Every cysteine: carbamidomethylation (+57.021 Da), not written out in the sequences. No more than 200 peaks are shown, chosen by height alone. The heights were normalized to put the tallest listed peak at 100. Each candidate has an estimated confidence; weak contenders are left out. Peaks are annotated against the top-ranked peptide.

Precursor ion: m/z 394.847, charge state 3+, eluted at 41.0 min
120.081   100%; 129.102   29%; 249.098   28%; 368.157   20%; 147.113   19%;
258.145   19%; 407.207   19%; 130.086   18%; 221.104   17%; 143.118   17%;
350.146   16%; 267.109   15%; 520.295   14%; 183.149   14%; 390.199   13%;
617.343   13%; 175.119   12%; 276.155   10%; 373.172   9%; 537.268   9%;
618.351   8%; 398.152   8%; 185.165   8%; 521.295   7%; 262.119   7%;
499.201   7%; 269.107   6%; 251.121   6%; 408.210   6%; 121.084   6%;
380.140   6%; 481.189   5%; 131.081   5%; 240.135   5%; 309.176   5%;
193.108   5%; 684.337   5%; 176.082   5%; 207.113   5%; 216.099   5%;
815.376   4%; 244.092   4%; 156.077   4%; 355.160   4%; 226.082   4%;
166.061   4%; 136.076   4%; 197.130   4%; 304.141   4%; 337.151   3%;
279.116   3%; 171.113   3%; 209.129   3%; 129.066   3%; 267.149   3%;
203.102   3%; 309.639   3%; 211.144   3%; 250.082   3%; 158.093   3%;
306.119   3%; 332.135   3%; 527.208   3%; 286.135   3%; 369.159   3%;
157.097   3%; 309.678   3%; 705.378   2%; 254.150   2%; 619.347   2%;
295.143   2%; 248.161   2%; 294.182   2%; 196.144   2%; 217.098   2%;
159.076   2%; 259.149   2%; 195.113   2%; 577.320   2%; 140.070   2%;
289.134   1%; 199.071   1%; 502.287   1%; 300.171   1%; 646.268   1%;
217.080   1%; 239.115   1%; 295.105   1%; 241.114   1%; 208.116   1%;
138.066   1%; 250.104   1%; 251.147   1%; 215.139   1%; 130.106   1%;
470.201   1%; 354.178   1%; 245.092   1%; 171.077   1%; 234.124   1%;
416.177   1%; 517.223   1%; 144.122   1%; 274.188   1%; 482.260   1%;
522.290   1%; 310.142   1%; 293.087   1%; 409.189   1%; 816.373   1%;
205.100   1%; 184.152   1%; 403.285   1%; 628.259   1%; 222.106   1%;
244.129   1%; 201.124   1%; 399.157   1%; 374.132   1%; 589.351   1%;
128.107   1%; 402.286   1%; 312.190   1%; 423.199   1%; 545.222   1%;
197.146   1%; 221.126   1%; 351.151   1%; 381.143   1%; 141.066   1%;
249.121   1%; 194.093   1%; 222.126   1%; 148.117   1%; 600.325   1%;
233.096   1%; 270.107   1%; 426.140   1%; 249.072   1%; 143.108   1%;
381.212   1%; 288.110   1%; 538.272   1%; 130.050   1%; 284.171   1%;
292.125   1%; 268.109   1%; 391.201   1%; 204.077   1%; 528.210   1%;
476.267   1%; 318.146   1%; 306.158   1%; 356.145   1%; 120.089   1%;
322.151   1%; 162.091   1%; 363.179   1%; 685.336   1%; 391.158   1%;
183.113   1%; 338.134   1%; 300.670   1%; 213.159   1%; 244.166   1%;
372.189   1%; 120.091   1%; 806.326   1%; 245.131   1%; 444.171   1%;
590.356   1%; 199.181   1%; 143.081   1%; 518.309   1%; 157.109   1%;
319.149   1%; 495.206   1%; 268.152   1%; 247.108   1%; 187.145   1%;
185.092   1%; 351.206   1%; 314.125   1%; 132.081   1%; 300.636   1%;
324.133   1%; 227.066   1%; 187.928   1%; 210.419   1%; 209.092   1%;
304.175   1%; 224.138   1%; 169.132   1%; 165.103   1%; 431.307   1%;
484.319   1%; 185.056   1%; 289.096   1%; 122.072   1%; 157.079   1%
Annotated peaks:
| m/z | ion |
|---|---|
| 147.113 | y1 +K |
| 276.155 | y2 +E |
| 390.199 | y3 +N |
| 537.268 | y4 +F |
| 684.337 | y5 +F |
| 815.376 | y6 +M |
| 368.157 | b3 +TEH |
| 499.201 | b4 +M |
| 646.268 | b5 +F |
| 129.102 | y1-18 |
| 130.086 | y1-17 |
| 258.145 | y2-18 |
| 372.189 | y3-18 |
| 373.172 | y3-17 |
| 350.146 | b3-18 |
| 481.189 | b4-18 |
| 628.259 | b5-18 |
| 203.102 | a2 |
| 216.099 | internal NE-28 |
| 226.082 | internal NE-18 |
| 234.124 | internal FN-28 |
| 239.115 | internal EH-28 |
| 241.114 | internal HM-28 |
| 244.092 | internal NE |
| 249.098 | internal EH-18 |
| 251.121 | internal MF-28 |
| 262.119 | internal FN |
| 267.109 | internal EH |
| 267.149 | internal FF-28 |
| 269.107 | internal HM |
| 279.116 | internal MF |
| 295.143 | internal FF |
| 380.140 | internal EHM-18 |
| 398.152 | internal EHM |
| 409.189 | internal FFN |
| 416.177 | internal HMF |
| 545.222 | internal EHMF |
| 120.081 | F immonium |
| 121.084 | F immonium isotope |
| 130.106 | y1-18 isotope |
| 148.117 | y1 isotope |
| 250.104 | internal EH-18 isotope |
| 259.149 | y2-18 isotope |
| 268.109 | internal EH isotope |
| 268.152 | internal FF-28 isotope |
| 270.107 | internal HM isotope |
| 351.151 | b3-18 isotope |
| 369.159 | b3 isotope |
| 381.143 | internal EHM-18 isotope |
| 391.201 | y3 isotope |
| 399.157 | internal EHM isotope |
| 538.272 | y4 isotope |
| 685.336 | y5 isotope |
| 816.373 | y6 isotope |
Leading candidate: TEHMFFNEK
Probability correct: 0.99
Chemical formula: C53H75N13O16S | Intensity explained: 55% | Cleavages seen: 6 of 8 | Protein match: Pyruvate, phosphate dikinase (TDE_0844, Q73PF5) | Location: 551-559 | Species: Treponema denticola | Order not fixed by the main ion series: T1-H3

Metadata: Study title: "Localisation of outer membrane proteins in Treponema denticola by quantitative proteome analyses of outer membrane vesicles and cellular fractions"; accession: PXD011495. The biological material was derived from Treponema denticola ATCC 35405. Sample conditions: strain: ATCC 35405. The peptides result from digestion with trypsin. Which instrument and fragmentation? Q Exactive and HCD.